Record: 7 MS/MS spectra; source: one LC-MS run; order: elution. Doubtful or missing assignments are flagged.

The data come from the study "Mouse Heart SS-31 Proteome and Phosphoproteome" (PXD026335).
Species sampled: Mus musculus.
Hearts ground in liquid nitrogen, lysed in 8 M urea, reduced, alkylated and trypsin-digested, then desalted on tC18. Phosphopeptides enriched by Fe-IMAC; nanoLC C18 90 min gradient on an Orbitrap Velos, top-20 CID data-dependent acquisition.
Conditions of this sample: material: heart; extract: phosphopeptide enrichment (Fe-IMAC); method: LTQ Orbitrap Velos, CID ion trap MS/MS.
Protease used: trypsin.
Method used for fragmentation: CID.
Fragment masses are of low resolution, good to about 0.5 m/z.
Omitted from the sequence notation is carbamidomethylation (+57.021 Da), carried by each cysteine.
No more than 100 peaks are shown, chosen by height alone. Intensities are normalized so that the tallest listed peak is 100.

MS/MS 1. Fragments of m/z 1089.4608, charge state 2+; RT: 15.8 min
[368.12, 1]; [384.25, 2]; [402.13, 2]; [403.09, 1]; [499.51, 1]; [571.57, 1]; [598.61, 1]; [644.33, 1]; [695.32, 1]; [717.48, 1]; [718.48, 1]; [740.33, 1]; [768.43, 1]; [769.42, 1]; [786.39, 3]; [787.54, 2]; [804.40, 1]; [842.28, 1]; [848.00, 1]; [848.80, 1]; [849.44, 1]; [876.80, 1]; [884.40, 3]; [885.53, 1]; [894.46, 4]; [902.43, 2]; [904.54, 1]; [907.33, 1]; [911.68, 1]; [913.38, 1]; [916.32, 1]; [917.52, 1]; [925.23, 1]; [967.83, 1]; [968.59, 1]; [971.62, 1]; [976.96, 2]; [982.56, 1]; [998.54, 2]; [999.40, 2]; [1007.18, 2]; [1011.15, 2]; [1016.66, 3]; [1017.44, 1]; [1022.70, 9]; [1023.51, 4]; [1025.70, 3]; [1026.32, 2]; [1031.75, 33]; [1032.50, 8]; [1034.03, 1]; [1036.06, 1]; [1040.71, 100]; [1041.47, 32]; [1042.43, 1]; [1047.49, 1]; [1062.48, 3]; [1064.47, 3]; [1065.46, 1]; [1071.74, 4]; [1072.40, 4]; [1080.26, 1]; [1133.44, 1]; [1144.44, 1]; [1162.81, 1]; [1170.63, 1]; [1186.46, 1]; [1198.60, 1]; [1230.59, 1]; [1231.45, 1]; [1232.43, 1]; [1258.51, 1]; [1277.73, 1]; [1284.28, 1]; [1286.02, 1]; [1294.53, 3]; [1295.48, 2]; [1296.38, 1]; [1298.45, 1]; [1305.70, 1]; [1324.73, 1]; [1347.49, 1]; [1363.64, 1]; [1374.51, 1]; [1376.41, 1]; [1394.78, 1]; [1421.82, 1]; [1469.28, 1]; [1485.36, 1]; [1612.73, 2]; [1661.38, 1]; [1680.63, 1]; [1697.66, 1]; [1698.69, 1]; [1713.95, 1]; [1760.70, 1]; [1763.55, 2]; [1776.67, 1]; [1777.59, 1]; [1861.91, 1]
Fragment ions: y7 at 884.40; b7 at 894.46; b11 at 1294.53; b17++ at 1016.66; y3-H2O at 384.25; y7-H3PO4 at 786.39; y9-H3PO4 at 998.54; b9-H2O at 1064.47; precursor-H3PO4++ at 1040.71; y7 13C at 885.53; b11 13C at 1295.48
Best candidate: VMHTQCHSTPDS(+79.97)AEDVRK (confidence 45%); else VMHTQCHST(+79.97)PDSAEDVRK (confidence 30%); else VMHTQCHS(+79.97)TPDSAEDVRK (confidence 10%)
Protein match: Alpha-2-HS-glycoprotein (Ahsg, P29699); Observed mass: 2176.907 Da

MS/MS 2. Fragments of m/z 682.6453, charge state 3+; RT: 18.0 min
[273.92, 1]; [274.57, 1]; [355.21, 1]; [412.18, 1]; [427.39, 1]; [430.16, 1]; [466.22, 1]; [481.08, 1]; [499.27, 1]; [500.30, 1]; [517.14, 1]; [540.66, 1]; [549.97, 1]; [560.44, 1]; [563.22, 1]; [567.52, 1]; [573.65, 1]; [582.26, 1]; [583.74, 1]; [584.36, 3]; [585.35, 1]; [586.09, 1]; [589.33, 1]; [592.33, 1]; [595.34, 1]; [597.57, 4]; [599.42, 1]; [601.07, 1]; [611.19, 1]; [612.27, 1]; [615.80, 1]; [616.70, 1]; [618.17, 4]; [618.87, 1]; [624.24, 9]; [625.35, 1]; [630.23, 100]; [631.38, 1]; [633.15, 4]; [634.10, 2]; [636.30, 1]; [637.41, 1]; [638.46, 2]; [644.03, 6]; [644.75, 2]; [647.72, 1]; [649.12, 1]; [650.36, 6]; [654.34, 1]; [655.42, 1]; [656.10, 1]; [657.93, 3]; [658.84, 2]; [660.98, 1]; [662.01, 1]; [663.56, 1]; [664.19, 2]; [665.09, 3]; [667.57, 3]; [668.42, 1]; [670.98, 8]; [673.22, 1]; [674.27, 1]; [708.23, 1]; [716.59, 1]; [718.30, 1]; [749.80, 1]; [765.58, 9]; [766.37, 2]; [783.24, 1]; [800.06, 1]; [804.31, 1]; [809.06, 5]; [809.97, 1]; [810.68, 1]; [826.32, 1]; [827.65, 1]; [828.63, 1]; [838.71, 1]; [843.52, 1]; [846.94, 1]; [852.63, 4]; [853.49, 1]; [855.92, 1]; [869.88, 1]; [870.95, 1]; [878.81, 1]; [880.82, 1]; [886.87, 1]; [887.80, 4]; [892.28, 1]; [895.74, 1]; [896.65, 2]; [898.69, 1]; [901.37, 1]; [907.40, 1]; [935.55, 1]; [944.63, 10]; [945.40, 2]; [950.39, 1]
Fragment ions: y11++ at 667.57; y13++ +PV at 765.58; y14++ +S at 809.06; y15++ +S at 852.63; y17++ +PS at 944.63; y17+++ at 630.23; y11-H3PO4++ at 618.17; y10++ or y17-H2O+++ at 624.24
Best candidate: GTPSSSPVSPQES(+79.97)PKHESK (confidence 55%); else GTPSSSPVSPQESPKHES(+79.97)K (confidence 25%); else GTPSSSPVS(+79.97)PQESPKHESK (confidence 10%)
Protein match: Sorbin and SH3 domain-containing protein 1 (Sorbs1, Q62417); Observed mass: 2044.914 Da

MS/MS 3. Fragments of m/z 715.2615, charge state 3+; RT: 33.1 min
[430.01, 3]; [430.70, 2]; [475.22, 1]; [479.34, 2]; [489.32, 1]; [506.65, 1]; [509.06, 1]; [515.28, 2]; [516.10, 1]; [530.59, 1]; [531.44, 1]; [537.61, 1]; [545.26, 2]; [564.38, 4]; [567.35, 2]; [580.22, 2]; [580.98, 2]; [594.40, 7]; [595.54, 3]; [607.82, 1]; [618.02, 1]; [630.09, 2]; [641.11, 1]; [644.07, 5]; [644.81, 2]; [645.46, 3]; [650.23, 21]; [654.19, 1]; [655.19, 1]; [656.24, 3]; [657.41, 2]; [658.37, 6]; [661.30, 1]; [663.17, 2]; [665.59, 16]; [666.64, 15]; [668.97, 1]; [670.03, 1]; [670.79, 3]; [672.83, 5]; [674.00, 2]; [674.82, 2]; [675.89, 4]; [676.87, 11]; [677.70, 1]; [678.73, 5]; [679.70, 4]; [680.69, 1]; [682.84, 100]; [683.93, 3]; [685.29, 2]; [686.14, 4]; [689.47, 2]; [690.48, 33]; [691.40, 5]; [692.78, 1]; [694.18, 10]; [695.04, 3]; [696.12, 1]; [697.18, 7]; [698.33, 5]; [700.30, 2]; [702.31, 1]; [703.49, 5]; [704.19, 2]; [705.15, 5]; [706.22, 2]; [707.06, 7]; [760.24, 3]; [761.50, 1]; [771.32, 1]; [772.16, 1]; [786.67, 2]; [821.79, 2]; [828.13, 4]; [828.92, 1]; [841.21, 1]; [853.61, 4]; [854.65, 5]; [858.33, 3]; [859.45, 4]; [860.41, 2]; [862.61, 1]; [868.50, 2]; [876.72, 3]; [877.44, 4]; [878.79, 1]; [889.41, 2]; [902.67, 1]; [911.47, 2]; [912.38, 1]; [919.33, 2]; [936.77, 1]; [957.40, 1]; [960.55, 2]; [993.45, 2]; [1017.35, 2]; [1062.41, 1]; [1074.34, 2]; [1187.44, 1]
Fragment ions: y6 at 858.33; y9++ +GIV at 564.38; y15++ at 960.55; b5 at 658.37; y6-H3PO4 at 760.24; y7-H3PO4 at 859.45; y9-H3PO4++ at 515.28; y15-H3PO4++ at 911.47; precursor-H3PO4+++ at 682.84; y7-H3PO4 13C at 860.41
Best candidate: SHS(+79.97)HEDEDGIVS(+79.97)SEYHR (confidence 30%); else SHS(+79.97)HEDEDGIVSS(+79.97)EYHR (confidence 30%); else S(+79.97)HSHEDEDGIVS(+79.97)SEYHR (confidence 20%); else S(+79.97)HSHEDEDGIVSS(+79.97)EYHR (confidence 15%)
Protein match: Histidine rich calcium binding protein (Hrc, G5E8J6); Observed mass: 2142.763 Da

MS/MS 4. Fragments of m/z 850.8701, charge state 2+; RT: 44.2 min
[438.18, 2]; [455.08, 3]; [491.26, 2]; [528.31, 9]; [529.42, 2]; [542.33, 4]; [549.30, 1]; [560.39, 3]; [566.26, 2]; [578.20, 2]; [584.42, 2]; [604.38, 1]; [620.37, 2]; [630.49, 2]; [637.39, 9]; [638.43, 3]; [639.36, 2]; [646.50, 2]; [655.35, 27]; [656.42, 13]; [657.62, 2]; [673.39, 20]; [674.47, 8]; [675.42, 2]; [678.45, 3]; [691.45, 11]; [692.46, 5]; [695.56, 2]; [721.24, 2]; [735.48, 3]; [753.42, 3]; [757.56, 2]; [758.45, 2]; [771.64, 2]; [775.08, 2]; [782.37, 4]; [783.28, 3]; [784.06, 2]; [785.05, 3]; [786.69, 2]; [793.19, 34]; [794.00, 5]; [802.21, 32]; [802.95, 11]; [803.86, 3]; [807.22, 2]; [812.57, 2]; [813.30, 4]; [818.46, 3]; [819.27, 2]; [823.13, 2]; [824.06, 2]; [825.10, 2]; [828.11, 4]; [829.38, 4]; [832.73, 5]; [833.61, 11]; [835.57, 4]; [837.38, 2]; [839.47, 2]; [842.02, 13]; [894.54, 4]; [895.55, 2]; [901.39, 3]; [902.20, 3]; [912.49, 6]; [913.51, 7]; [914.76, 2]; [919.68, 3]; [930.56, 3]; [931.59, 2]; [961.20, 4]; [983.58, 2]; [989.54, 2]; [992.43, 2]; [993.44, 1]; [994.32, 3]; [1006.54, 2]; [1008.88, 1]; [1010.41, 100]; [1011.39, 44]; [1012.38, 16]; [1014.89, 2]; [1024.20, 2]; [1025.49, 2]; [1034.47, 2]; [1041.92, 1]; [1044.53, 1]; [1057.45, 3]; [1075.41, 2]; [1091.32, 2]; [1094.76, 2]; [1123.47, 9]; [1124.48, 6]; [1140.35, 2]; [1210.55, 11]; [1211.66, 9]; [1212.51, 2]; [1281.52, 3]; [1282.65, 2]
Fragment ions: y4 at 528.31; y6 +SS(+79.97) at 782.37; y7 +M at 913.51; y8 +P at 1010.41; y9 +L at 1123.47; y10 +S at 1210.55; y11 +A at 1281.52; b8 at 691.45; b11 +PMS at 1006.54; y8-H3PO4 at 912.49; y9-H3PO4 at 1025.49; b7-H2O at 560.39; b8-H2O at 673.39; b10-H2O at 901.39; precursor-H3PO4++ at 802.21; precursor-H2O++ at 842.02; y4 13C at 529.42; b8-H2O 13C at 674.47; b8 13C at 692.46; y8 13C at 1011.39; y9 13C at 1124.48; y10 13C at 1211.66; y11 13C at 1282.65
Best candidate: GSSSTASLPMSS(+79.97)PQQR (confidence 98%)
Modified residues: phosphorylation on S12; Bond coverage: 8 of 15; Protein match: Popeye domain-containing protein 1 (Popdc1, Q9ES83); Observed mass: 1699.726 Da

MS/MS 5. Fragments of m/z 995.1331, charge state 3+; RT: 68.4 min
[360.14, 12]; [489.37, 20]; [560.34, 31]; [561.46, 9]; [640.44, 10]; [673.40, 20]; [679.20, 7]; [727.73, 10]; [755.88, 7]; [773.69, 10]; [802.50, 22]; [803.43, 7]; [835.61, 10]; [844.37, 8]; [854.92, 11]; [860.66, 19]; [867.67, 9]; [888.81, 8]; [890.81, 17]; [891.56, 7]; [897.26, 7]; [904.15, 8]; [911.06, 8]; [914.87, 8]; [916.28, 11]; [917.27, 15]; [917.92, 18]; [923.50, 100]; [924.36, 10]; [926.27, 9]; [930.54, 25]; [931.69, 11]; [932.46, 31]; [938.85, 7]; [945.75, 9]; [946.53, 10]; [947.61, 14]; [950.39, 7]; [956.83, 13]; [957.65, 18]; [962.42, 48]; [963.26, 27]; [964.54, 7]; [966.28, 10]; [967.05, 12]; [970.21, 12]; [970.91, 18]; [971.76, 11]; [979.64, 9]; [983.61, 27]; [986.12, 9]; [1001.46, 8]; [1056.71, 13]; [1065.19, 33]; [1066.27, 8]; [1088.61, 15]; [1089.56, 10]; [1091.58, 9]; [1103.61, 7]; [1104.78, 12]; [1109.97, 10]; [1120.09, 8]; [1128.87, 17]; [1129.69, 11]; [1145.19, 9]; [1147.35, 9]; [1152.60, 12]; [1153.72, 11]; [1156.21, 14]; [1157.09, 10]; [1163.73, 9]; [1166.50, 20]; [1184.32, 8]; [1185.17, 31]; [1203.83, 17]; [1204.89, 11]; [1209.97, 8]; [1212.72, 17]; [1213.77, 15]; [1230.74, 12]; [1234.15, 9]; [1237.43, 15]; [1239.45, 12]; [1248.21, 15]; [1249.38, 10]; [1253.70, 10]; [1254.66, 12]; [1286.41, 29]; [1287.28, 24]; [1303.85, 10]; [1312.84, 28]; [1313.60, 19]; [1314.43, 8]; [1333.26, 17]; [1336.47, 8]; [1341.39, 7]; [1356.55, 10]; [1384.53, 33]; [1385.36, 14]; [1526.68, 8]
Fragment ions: y3 +GQR at 360.14; y4 +E at 489.37; y5 +A at 560.34; y6 +L at 673.40; y7 +E at 802.50; y8 +Q at 930.54; y9 +A at 1001.46; y10 +S at 1088.61; y19++ at 1065.19; y23++ at 1286.41; y25+++ +PV at 923.50; b11 at 1152.60; b12 +T at 1253.70; b20++ at 1091.58; b21++ +E at 1156.21; b22++ +L at 1212.72; b23++ +A at 1248.21; b24++ +E at 1312.84; b25++ +G at 1341.39; y13-H2O at 1526.68; b22-H3PO4++ at 1163.73; y17++ or y26+++ at 966.28; y12 or y25++ at 1384.53; precursor-H3PO4+++ at 962.42; y5 13C at 561.46; y7 13C at 803.43; y8 13C at 931.69; y10 13C at 1089.56
Best candidate: SEPVSVQKPTVTSVCS(+79.97)ESAQELAEGQR (confidence 45%); else SEPVSVQKPTVTS(+79.97)VCSESAQELAEGQR (confidence 40%); else SEPVSVQKPTVTSVCSES(+79.97)AQELAEGQR (confidence 10%)
Observed mass: 2982.377 Da

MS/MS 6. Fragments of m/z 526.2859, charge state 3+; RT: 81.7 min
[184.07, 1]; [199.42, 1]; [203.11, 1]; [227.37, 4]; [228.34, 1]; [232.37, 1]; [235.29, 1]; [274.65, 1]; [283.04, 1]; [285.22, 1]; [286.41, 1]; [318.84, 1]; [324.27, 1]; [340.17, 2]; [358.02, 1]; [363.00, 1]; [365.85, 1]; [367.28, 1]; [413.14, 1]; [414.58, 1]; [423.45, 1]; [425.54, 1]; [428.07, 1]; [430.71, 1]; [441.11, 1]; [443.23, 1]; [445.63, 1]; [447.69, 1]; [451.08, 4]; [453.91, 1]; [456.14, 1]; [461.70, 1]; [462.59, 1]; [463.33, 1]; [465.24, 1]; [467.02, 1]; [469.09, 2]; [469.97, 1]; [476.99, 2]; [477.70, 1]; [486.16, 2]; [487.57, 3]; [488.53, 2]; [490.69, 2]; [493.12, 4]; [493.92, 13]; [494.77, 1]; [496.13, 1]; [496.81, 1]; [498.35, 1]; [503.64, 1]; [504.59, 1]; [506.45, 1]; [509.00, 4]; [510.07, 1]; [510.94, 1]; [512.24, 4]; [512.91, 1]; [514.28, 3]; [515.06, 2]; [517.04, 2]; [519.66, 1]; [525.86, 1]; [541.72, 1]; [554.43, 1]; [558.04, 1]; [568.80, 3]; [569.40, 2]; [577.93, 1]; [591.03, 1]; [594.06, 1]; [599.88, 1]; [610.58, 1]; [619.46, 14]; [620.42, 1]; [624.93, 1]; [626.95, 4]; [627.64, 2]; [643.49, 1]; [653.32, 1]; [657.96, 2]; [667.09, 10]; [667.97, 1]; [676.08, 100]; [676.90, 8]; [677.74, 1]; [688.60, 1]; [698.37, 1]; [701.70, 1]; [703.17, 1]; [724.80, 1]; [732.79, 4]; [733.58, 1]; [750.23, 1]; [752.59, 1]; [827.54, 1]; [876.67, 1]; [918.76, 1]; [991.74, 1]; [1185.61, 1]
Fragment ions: y9++ at 512.24; y10++ +L at 568.80; y11++ +T at 619.46; y12++ +L at 676.08; y12+++ at 451.08; y13++ +I at 732.79; b2 +LI at 227.37; b3 +L at 340.17; b9++ at 469.09; y12-H3PO4++ at 626.95; y12-H2O++ at 667.09; precursor-H3PO4+++ at 493.92
Best candidate: LILTLTHGSVVS(+79.97)TR (confidence 50%); else LILTLTHGS(+79.97)VVSTR (confidence 25%); else LILTLTHGSVVST(+79.97)R (confidence 20%)
Protein match: Fatty acid-binding protein, heart (Fabp3, P11404); Observed mass: 1575.836 Da

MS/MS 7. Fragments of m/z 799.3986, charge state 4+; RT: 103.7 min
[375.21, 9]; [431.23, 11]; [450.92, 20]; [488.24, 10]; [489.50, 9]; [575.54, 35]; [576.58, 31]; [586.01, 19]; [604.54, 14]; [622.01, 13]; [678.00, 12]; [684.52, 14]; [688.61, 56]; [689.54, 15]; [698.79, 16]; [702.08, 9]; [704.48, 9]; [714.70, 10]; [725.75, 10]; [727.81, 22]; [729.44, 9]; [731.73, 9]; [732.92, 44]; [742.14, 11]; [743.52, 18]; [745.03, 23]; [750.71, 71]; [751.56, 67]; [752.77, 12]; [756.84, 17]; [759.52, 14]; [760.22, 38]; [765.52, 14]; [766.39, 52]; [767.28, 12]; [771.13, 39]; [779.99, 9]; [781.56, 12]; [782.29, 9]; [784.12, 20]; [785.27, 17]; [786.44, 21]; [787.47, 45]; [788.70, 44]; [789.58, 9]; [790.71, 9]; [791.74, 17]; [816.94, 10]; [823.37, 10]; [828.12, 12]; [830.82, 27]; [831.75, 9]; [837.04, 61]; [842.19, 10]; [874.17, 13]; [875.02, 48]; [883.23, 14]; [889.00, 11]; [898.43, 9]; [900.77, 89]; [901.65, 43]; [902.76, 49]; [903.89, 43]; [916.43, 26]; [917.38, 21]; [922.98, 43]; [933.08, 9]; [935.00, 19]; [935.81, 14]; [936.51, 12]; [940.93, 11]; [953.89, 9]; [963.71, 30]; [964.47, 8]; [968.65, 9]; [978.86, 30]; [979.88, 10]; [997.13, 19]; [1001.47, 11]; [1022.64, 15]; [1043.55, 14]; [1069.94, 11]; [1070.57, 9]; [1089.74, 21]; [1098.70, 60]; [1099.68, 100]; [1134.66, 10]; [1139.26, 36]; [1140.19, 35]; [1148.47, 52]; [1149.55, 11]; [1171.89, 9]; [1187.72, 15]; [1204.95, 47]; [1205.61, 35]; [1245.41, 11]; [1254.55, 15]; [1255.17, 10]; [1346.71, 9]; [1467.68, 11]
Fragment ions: y3 +LDK at 375.21; y5 +SL at 575.54; y6 +L at 688.61; y7 +V at 787.47; y8 +L at 900.77; y20++ at 1099.68; y22++ +GS at 1171.89; b4 at 431.23; b16++ at 842.19; b18++ +DQ at 963.71; b21++ +VNG at 1098.70; b22++ +V at 1148.47; b23++ +L at 1204.95; b24++ +V at 1254.55; b22-H2O++ at 1139.26; b14 or b28++ at 1467.68; y6 13C at 689.54; y8 13C at 901.65
Best candidate: ATEEPS(+79.97)GTGSDELIKSDQVNGVLVLSLLDK (confidence 55%); else ATEEPSGT(+79.97)GSDELIKSDQVNGVLVLSLLDK (confidence 20%); else ATEEPSGTGS(+79.97)DELIKSDQVNGVLVLSLLDK (confidence 15%); else AT(+79.97)EEPSGTGSDELIKSDQVNGVLVLSLLDK (confidence 5%)
Protein match: Caveolae-associated protein 1 (Cavin1, O54724); Observed mass: 3193.565 Da